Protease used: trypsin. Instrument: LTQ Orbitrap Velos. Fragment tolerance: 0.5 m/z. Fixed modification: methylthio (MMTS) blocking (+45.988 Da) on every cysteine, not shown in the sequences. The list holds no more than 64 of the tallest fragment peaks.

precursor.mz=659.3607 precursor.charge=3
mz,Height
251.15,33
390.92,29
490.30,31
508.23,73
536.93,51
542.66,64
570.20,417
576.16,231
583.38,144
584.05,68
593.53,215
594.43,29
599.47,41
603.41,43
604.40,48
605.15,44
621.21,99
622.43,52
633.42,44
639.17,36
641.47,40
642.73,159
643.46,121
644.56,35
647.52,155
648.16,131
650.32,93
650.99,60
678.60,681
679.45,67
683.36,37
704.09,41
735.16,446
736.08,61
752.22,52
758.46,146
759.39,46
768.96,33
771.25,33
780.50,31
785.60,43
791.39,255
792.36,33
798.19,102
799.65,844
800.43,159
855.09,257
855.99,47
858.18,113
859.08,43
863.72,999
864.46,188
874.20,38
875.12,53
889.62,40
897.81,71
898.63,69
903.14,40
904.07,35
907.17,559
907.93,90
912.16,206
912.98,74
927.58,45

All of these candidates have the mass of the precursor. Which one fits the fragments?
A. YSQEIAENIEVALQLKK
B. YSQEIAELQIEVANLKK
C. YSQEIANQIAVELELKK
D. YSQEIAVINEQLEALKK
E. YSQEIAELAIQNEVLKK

D (YSQEIAVINEQLEALKK). Compare the matched b and y ions: 9 for A, 9 for B, 11 for C, 13 for D and 10 for E.

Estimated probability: 99%
Matched peaks: [(863.72, "y15^2"), (799.65, "y14^2"), (678.60, "y12^2"), (907.17, "y16^2"), (735.16, "y13^2"), (791.39, "b7"), (576.16, "y15^3"), (593.53, "y10^2"), (642.73, "y11^2"), (621.21, "b5"), (508.23, "b4"), (536.93, "y9^2"), (251.15, "b2"), (792.36, "b7 isotope")]